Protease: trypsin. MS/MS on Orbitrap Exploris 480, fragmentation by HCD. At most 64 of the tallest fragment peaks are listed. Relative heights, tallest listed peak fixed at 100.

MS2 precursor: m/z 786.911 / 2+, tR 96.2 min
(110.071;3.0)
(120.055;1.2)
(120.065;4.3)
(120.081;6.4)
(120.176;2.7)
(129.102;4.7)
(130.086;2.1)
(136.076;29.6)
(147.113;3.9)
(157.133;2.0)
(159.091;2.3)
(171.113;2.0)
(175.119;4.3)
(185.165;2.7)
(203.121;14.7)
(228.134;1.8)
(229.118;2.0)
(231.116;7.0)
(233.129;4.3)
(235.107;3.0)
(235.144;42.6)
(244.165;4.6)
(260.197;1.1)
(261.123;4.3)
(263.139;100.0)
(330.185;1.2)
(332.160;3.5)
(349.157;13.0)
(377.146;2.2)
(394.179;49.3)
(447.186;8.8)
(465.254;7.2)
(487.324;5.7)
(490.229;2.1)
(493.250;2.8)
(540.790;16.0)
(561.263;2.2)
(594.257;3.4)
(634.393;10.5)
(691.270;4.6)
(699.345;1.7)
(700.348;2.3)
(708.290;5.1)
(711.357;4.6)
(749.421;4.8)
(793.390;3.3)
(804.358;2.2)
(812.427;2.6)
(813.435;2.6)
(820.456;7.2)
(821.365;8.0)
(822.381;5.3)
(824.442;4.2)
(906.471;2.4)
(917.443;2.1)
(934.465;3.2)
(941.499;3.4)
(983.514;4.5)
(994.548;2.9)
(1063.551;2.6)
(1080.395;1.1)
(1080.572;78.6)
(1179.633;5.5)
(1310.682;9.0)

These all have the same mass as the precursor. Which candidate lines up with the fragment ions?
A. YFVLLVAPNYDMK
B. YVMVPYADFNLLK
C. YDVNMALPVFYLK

B (YVMVPYADFNLLK).

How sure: firm, 99%
Fragment annotation: imm(F) (120.081); y1-H2O+ (129.102); y1-NH3+ (130.086); imm(Y) (136.076); y1+ (147.113); internal VM-CO (203.121); internal NL (228.134); internal VM (231.116); internal PY-CO (233.129); internal YA (235.107); a2+ (235.144); y2+ (260.197); internal PY (261.123); b2+ (263.139); internal VMV (330.185); internal PYA (332.160); internal DFN (377.146); b3+ (394.179); internal PYAD (447.186); a4+ (465.254); y4+ (487.324); internal DFNL (490.229); b4+ (493.250); y9++ (540.790); internal PYADF (594.257); y5+ (634.393); y6+ (749.421); y7+ (820.456); y8+ (983.514); y9-NH3+ (1063.551); y9+ (1080.572); y10+ (1179.633); y11+ (1310.682)